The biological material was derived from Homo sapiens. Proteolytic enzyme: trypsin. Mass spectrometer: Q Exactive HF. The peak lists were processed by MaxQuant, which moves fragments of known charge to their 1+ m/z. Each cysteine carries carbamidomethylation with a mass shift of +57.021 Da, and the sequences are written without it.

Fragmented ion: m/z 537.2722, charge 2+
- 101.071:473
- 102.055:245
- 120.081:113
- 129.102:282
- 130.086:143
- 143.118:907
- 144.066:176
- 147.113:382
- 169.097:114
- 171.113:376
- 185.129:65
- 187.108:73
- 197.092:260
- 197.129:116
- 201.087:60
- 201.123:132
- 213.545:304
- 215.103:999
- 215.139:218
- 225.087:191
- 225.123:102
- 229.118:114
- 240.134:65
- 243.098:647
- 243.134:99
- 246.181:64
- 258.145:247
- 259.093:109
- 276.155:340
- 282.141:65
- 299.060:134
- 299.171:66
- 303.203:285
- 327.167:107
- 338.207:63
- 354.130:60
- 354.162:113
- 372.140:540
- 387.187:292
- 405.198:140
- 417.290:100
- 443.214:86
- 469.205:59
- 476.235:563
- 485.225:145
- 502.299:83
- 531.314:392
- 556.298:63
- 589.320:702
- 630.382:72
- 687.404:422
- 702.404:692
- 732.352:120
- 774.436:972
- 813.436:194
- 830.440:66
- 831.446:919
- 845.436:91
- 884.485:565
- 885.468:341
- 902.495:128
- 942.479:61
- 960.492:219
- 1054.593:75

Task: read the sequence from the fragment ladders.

The neutral mass calculated from the precursor m/z 537.2722 and charge 2+ is 1072.530 Da.

y ladder from the C-terminus, baseline water + proton = 19.018:
y1 147.113: +128.095 = K
y2 276.155: +129.042 = E
y3 405.198: +129.043 = E
y4 476.235: +71.037 = A
y5 589.320: +113.085 = L/I
y6 702.404: +113.084 = L/I
y7 831.446: +129.042 = E
y8 960.492: +129.046 = E
Remaining mass between the last y ion and MH+: 113.05 = A with the terminal +42.01

b fragments, read from the N-terminus, starting with one proton (1.007):
b2 243.098: +242.091 = perhaps N + Q (order unknown)
b3 372.140: +129.042 = E
b4 485.225: +113.085 = L/I

This spectrum was matched to [Acetyl]-AEELLAEEK, which has a computed mass of 1072.529 Da. The mass differences alone cannot distinguish L from I.

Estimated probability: 85%
Labelled peaks:
102.06,Imm-E
129.10,y(1)-H2O
130.09,y(1)-NH3
147.11,y(1)
185.13,int. LA
201.09,int. AE
215.10,a(2)
215.14,int. EL-CO
225.09,b(2)-H2O
225.12,int. EL-H2O
243.10,b(2)
243.13,int. EL
258.15,y(2)-H2O
259.09,int. EE
276.16,y(2)
354.13,b(3)-H2O
372.14,b(3)
387.19,y(3)-H2O
405.20,y(3)
443.21,int. LAEE
476.24,y(4)
485.23,b(4)
589.32,y(5)
702.40,y(6)
813.44,y(7)-H2O
831.45,y(7)
942.48,y(8)-H2O
960.49,y(8)